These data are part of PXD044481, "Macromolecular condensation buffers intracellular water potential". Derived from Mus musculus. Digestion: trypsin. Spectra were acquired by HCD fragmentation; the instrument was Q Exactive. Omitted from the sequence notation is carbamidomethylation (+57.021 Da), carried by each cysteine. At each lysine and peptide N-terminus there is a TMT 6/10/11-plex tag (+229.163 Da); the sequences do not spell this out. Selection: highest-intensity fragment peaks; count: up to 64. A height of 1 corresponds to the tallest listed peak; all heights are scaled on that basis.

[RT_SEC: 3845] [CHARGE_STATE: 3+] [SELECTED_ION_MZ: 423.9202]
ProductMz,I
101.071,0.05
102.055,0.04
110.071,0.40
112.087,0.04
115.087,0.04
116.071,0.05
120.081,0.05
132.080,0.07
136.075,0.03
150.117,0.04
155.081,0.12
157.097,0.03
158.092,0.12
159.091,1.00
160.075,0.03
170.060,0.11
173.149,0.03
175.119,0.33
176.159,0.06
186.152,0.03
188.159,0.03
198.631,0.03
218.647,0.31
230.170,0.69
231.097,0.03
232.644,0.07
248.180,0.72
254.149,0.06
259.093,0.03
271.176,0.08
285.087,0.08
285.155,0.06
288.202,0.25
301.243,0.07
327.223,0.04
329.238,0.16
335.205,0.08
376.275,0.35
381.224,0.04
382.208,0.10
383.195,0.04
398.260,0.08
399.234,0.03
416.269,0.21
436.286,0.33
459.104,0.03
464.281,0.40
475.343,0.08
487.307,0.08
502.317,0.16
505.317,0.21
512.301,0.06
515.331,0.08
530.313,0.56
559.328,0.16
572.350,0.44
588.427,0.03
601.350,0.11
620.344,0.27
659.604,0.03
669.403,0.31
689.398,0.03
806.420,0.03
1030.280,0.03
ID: VSNAPGVQIR
Estimated probability: 99%
Modified residues: only the fixed ones; Chemical formula: C52[13C]4H97N16[15N]O16; Calculated mass: 1268.7404 Da; Error: -1.3 ppm; Explained intensity: 43%; Cleavages seen: 8 of 9; Protein match: Phosphatidylcholine-sterol acyltransferase (Lcat, P16301); Protein's organism: Mus musculus; Order not fixed by the main ion series: V7-Q8
What each peak is:
175.119: y1
288.202: y2
515.331: y4
572.350: y5
669.403: y6
335.205: y6 2+
329.238: b1
416.269: b2
530.313: b3
601.350: b4
158.092: y1-NH3
271.176: y2-NH3
399.234: y3-NH3
398.260: b2-H2O
512.301: b3-H2O
301.243: a1
502.317: a3
254.149: internal PGV
285.155: internal GVQ
382.208: internal PGVQ
101.071: imm. Q
112.087: imm. R-NH3
230.170: cleaved tag